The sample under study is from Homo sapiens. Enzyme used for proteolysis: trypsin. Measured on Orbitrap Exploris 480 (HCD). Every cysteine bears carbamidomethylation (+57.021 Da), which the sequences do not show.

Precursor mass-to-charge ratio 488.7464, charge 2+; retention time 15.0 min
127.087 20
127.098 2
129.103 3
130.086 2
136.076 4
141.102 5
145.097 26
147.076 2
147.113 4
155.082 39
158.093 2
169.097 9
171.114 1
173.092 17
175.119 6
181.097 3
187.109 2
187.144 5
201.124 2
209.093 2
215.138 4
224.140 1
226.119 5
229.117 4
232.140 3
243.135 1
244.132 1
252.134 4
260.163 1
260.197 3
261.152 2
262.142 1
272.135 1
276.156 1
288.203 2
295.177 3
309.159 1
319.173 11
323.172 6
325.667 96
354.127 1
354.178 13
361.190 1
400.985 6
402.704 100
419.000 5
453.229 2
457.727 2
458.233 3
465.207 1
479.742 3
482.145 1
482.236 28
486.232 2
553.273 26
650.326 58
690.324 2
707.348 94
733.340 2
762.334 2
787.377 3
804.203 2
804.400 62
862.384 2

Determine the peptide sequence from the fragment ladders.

The uncharged mass of the precursor at m/z 488.7464 (2+) is 975.478 Da.

Starting from water plus a proton (19.018), the y series reads from the C-terminus:
y1 175.119: +156.101 = R
y2 232.140: +57.021 = G
y3 319.173: +87.033 = S
y4 482.236: +163.063 = Y
y5 553.273: +71.037 = A
y6 650.326: +97.053 = P
y7 707.348: +57.022 = G
y8 804.400: +97.052 = P
Final y -> MH+: 172.09 = a gap, perhaps A + T

Together the steps give [gap 172.09]PGPAYSGR, with each open stretch written as its mass.

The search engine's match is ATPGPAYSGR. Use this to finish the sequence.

172.09 Da is AT, whose residues add up to 172.085.
The peptide's calculated mass is 975.477 Da.

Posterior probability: 99%
Ion assignments: y1 (175.12) | y2 (232.14) | y3 (319.17) | y4 (482.24) | y5 (553.27) | y6 (650.33) | y6++ (325.67) | y7 (707.35) | y7++ (354.18) | y8 (804.40) | y8++ (402.70) | y9++ (453.23) | b2 (173.09) | y1-NH3 (158.09) | y4-NH3 (465.21) | y7-NH3 (690.32) | y8-NH3 (787.38) | b2-H2O (155.08) | b3-H2O (252.13) | b4-H2O (309.16) | a2 (145.10) | precursor-H2O++ (479.74) | int(PA-CO) (141.10) | int(PA) (169.10) | int(GPA) (226.12) | int(PGPA) (323.17) | int(PGPAY) (486.23) | Imm-Y (136.08)